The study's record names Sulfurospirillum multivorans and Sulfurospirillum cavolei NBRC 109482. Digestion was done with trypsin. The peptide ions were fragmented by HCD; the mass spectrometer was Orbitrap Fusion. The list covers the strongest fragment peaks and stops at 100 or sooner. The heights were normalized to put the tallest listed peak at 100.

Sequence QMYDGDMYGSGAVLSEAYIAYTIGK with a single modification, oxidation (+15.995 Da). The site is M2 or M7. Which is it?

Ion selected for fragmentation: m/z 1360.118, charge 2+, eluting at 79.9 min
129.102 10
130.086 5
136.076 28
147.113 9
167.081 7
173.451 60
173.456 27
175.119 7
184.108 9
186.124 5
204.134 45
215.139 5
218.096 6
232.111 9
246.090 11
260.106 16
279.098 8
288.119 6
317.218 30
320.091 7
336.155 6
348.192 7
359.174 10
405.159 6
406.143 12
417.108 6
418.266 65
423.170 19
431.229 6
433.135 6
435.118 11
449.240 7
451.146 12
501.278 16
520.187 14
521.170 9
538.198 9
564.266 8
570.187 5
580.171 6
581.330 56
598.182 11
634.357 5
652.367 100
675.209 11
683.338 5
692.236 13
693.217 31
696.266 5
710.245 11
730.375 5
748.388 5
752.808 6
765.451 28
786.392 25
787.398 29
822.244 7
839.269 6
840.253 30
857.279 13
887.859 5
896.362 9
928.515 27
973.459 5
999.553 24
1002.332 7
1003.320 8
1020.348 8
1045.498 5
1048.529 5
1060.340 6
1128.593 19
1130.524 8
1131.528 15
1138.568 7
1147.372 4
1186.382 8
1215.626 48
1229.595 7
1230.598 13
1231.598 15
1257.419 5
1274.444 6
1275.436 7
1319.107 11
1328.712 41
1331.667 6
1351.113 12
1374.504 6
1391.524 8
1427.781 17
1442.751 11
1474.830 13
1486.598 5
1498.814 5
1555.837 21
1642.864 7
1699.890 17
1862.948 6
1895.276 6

The peptide is QMYDGDM(ox)YGSGAVLSEAYIAYTIGK; the site is M7. Fits M7, not M2: b_2 at 260.106, b_3 at 423.170 and b_6 at 710.245.

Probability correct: 99%
Fragment ions:
- 147.11: y_1 +K
- 204.13: y_2 +G
- 317.22: y_3 +I
- 418.27: y_4 +T
- 581.33: y_5 +Y
- 652.37: y_6 +A
- 765.45: y_7 +I
- 928.52: y_8 +Y
- 999.55: y_9 +A
- 1128.59: y_10 +E
- 1215.63: y_11 +S
- 1328.71: y_12 +L
- 1427.78: y_13 +V
- 1498.81: y_14 +A
- 1555.84: y_15 +G
- 1642.86: y_16 +S
- 1699.89: y_17 +G
- 1862.95: y_18 +Y
- 260.11: b_2 +QM
- 423.17: b_3 +Y
- 538.20: b_4 +D
- 710.25: b_6 +GD
- 857.28: b_7 +M(ox)
- 1020.35: b_8 +Y
- 1391.52: b_13
- 129.10: y_1-H2O
- 130.09: y_1-NH3
- 186.12: y_2-H2O
- 634.36: y_6-H2O
- 405.16: b_3-H2O
- 406.14: b_3-NH3
- 520.19: b_4-H2O
- 521.17: b_4-NH3
- 692.24: b_6-H2O
- 693.22: b_6-NH3
- 839.27: b_7-H2O
- 840.25: b_7-NH3
- 1002.33: b_8-H2O
- 1003.32: b_8-NH3
- 1060.34: b_9-NH3
- 1147.37: b_10-NH3
- 1274.44: b_12-H2O
- 1275.44: b_12-NH3
- 1374.50: b_13-NH3
- 1486.60: b_14-H2O
- 232.11: a_2
- 1351.11: p-H2O(2+)
- 215.14: TI internal
- 279.10: YD internal
- 288.12: SEA internal
- 320.09: GDM(ox) internal
- 336.16: AYT internal
- 348.19: AYI internal
- 435.12: DGDM(ox) internal
- 449.24: IAYT internal
- 451.15: YDGD internal
- 136.08: immonium Y